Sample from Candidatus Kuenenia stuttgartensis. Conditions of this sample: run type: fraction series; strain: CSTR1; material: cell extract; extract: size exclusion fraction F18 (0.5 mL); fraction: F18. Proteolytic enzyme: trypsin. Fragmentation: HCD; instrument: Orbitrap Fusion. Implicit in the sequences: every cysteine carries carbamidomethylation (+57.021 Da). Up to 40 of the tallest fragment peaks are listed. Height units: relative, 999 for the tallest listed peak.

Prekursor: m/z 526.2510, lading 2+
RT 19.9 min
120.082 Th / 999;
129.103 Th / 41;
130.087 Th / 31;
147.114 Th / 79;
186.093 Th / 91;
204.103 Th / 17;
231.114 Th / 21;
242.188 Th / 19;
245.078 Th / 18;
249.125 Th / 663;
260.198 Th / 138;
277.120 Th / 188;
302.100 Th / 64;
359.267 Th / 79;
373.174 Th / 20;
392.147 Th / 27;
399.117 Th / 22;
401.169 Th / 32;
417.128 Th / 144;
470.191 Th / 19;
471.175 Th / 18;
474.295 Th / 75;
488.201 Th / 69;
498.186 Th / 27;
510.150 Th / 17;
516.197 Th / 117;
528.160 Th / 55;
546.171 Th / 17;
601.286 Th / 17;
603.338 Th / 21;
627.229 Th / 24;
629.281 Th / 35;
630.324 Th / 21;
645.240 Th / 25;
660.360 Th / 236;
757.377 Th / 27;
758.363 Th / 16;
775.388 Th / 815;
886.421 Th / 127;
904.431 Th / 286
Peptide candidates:
* FEDGEDVLK - 99%
PTMs: none
Calculated mass: 1050.4870 Da
Error: +0.5 ppm
Share of listed intensity explained: 87%
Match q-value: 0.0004
From protein: PPC domain-containing protein (KsCSTR_41640, Q1PXL8)
Protein's organism: Kuenenia stuttgartiensis
Ion assignments: 120.082 = F immonium; 129.103 = y1-H2O; 130.087 = y1-NH3; 147.114 = y1; 242.188 = y2-H2O; 245.078 = internal ED; 249.125 = a2; 260.198 = y2; 277.120 = b2; 302.100 = internal EDG; 359.267 = y3; 392.147 = b3; 401.169 = internal GEDV; 417.128 = internal DGED; 474.295 = y4; 603.338 = y5; 660.360 = y6; 757.377 = y7-H2O; 758.363 = y7-NH3; 775.388 = y7; 886.421 = y8-H2O; 904.431 = y8